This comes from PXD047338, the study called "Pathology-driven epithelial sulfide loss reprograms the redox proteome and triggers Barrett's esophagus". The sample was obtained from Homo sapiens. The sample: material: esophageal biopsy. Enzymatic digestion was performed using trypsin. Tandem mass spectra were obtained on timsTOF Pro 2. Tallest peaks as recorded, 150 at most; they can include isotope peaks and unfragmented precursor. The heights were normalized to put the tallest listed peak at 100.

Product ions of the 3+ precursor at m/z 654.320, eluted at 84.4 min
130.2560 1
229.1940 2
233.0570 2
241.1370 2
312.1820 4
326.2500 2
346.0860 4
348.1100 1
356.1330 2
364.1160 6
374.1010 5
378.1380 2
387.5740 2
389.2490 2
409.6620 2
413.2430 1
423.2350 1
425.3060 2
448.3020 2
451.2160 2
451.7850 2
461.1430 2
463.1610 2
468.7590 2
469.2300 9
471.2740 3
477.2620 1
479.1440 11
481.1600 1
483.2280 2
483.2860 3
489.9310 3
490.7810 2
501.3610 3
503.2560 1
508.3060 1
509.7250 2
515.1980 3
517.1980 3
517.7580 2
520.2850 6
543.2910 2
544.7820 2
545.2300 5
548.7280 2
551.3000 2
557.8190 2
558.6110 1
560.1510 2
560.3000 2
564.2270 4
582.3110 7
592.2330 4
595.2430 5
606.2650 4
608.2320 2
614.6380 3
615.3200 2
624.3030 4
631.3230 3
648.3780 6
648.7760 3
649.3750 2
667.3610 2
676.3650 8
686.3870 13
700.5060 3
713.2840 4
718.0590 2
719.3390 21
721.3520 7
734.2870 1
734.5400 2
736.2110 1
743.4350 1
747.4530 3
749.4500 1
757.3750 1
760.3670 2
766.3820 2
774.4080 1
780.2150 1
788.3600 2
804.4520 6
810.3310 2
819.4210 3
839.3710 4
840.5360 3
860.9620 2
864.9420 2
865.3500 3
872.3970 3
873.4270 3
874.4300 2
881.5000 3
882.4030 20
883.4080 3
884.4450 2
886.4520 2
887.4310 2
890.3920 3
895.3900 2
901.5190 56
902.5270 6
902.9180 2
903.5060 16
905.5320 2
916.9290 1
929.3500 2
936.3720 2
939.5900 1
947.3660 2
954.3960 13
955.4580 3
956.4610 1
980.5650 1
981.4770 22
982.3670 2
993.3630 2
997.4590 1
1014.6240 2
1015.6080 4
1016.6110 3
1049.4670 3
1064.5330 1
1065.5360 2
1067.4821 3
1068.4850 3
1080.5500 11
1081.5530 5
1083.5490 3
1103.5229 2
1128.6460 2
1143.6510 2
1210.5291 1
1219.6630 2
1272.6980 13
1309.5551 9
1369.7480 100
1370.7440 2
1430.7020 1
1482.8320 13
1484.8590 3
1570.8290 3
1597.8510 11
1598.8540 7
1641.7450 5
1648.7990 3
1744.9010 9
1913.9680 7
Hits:
* DTM[Oxidation]DLPEELPGVKPFTR	0.99
PTMs: oxidation on M3 | Chemical formula: C86H137N21O29S | Theoretical neutral mass: 1959.9612 Da | Share of listed intensity explained: 41% | Cleavages seen: 12 of 16
Fragment annotation:
mz,ion
364.1160,b3
423.2350,y3
469.2300,int(LPEE)
479.1440,b4
503.2560,y4-NH3
520.2850,y4
592.2330,b5
648.3780,y5
676.3650,y12-H2O++
721.3520,b13++
747.4530,y6
901.5190,y8
902.5270,y8 13C
929.3500,b8-H2O
947.3660,b8
1014.6240,y9
1143.6510,y10
1272.6980,y11
1369.7480,y12
1370.7440,y12 13C
1482.8320,y13
1597.8510,y14
1598.8540,y14 13C
1744.9010,y15